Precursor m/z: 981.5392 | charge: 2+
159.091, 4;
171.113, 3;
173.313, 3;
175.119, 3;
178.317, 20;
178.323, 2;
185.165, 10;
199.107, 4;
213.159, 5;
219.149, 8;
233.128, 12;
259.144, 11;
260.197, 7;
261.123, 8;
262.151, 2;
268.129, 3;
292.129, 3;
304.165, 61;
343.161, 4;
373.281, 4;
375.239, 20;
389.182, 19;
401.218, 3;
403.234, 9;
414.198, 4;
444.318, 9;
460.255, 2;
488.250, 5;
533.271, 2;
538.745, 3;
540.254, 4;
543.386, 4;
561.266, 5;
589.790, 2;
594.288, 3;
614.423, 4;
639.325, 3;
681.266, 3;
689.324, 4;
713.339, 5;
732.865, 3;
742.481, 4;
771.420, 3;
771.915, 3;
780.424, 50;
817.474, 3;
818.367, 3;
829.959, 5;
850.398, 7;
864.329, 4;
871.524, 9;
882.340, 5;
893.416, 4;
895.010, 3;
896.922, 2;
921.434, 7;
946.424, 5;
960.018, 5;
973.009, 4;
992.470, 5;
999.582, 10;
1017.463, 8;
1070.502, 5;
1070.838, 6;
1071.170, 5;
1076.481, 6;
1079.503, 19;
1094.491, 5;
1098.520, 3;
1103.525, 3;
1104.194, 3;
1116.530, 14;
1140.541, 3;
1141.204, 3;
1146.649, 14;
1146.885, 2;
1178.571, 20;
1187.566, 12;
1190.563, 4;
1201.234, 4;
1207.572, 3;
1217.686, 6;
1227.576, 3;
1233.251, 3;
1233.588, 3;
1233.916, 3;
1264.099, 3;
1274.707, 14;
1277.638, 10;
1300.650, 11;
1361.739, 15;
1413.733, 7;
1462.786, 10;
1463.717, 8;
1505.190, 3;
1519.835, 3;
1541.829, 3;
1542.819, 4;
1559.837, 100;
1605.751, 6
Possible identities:
- VGFVPTSGAFQEQAVAIIK (95%)
Molecular formula: C91H144N22O26; Calculated monoisotopic mass: 1961.0622 Da; Mass error: +0.8 ppm; Matched intensity: 49%; Order not fixed by the main ion series: V1-F3, I18-K19
Identified fragments: int AV (171.11), int PT (199.11), y_2 (260.20), b_3 (304.17), int PTSG (343.16), y_3 (373.28), a_4 (375.24), int GFVP (401.22), b_4 (403.23), int PTSGA (414.20), y_4 (444.32), y_5 (543.39), int PTSGAF (561.27), y_6 (614.42), y_7 (742.48), y_15-H2O++ (771.42), y_15-NH3++ (771.92), y_15++ (780.42), y_16++ (829.96), y_8 (871.52), y_9 (999.58), y_10 (1146.65), y_11 (1217.69), y_12 (1274.71), y_13 (1361.74), y_14 (1462.79), y_15-H2O (1541.83), y_15-NH3 (1542.82), y_15 (1559.84)

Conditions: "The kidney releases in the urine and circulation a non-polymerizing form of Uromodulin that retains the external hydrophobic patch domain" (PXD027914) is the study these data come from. Conditions of this sample: organism: Homo sapiens; method: Orbitrap Fusion Lumos, trypsin digest, EThcD. Protease for the digest: trypsin. The data were collected using HCD fragmentation.